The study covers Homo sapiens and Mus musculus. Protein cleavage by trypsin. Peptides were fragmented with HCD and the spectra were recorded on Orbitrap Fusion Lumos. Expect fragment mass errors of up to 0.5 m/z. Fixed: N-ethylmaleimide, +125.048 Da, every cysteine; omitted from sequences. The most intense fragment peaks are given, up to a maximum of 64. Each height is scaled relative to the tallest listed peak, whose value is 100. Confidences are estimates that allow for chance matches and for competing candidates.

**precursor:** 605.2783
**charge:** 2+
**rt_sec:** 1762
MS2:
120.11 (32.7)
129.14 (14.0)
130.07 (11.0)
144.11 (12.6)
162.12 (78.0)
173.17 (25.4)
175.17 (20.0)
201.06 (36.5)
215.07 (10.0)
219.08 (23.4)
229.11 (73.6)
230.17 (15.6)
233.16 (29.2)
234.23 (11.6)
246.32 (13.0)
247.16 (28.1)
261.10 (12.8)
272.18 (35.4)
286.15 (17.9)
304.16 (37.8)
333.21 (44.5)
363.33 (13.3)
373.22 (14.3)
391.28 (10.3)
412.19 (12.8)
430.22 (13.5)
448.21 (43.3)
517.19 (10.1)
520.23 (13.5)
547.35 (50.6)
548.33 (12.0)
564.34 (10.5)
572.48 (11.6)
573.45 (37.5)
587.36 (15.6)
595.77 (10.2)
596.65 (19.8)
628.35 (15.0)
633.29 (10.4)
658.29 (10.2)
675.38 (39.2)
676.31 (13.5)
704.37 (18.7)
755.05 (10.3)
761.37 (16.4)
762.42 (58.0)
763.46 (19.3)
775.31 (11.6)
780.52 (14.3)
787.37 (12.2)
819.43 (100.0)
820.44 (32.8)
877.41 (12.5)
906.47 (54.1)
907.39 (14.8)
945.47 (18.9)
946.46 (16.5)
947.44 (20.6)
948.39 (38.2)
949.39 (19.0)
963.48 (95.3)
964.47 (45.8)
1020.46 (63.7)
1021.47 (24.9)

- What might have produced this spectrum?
  (+42.01)-FGGSGSQVDSAR
P(correct): 85%
Runners-up: something else (15%)

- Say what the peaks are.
    120.11 imm(F)
  162.12 a1
  175.17 y1
  219.08 a2
  229.11 b2-18
  246.32 y2
  247.16 b2
  286.15 b3-18
  304.16 b3
  333.21 y3
  373.22 b4-18
  391.28 b4
  430.22 b5-18 or y4-18
  448.21 y4 or b5
  517.19 b6-18
  547.35 y5
  548.33 y5 isotope
  675.38 y6
  676.31 y6 isotope
  762.42 y7
  763.46 y7 isotope
  819.43 y8
  820.44 y8 isotope
  877.41 b9
  906.47 y9
  907.39 y9 isotope
  945.47 y10-18
  947.44 b10-17
  963.48 y10
  1020.46 y11
  1021.47 y11 isotope

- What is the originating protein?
  26S proteasome non-ATPase regulatory subunit 2 (PSMD2, Q13200, Homo sapiens), residues 358 to 369; number of other genes with the same peptide: 1.

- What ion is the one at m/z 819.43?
  m/z 819.43 is labelled y8, which refers to the last 8 residues (GSQVDSAR), charge 1+.